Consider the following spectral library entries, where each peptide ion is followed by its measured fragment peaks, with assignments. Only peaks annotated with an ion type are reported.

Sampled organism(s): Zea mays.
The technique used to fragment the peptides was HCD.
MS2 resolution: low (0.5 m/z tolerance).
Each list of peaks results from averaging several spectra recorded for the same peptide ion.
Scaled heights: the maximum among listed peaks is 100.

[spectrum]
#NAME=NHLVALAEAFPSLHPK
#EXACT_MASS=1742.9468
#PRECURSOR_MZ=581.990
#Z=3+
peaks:
- [235.15,14.8] b2-NH3
- [244.19,22.4] y2
- [339.77,39.9] y6²⁺
- [365.30,21.9] b3
- [381.35,13.7] y3
- [424.85,11.0] b8²⁺
- [464.31,19.2] b4
- [535.42,43.8] b5
- [536.49,10.2] b5 M+1
- [573.47,9.3] b11-H2O²⁺
- [620.49,8.3] a6
- [648.46,52.0] b6
- [649.48,13.5] b6 M+1
- [660.45,9.6] y6-H2O
- [678.50,100.0] y6
- [679.49,33.5] y6 M+1
- [690.52,8.1] y13²⁺
- [719.51,40.8] b7
- [720.54,15.1] b7 M+1
- [825.50,16.3] y7
- [826.57,9.8] y7 M+1
- [848.58,37.0] b8
- [849.63,15.2] b8 M+1
- [896.57,12.6] y8
- [919.55,37.0] b9
- [920.60,12.6] b9 M+1
Chance of being right: 99%

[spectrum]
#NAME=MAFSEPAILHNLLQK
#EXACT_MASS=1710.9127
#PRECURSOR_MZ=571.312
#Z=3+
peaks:
- [615.36,51.0] y5
- [682.08,71.8] y12²⁺
- [752.41,92.9] y6
- [865.50,84.7] y7
- [866.47,49.0] y7 M+1
- [978.61,35.5] y8
- [979.61,20.0] y8 M+1
- [1049.60,24.4] y9
- [1146.64,100.0] y10
- [1147.63,73.8] y10 M+1
Chance of being right: 99%